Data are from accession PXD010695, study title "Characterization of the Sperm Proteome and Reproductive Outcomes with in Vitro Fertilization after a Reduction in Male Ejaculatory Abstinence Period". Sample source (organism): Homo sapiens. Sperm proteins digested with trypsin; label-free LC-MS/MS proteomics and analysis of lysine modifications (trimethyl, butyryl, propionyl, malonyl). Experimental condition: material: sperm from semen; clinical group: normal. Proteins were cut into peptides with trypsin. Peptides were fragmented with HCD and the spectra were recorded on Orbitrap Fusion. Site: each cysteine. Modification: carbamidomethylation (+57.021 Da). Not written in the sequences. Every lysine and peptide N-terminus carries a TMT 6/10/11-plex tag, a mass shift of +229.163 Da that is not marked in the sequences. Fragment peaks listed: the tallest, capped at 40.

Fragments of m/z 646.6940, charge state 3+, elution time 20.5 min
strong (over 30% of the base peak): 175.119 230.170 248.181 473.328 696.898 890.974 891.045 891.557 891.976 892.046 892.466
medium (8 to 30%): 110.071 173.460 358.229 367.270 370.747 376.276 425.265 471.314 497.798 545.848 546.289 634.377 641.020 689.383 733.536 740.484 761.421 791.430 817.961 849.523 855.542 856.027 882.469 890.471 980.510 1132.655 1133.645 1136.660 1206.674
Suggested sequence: QLYQASKDELER
Estimated confidence: confident, 99%
Bond coverage: 7 of 11; Organism: Homo sapiens; Neutral mass: 1937.060 Da; Residues whose order the peaks leave open: Q4-D8
Peak annotations: whole tag = 230.170; y(1) = 175.119; b(8)++ = 696.898; b(9)++ = 761.421; y(4) = 546.289; b(10)++ = 817.961; precursor-NH3+++ = 641.020; b(1) = 358.229; b(3) = 634.377; b(2) = 471.314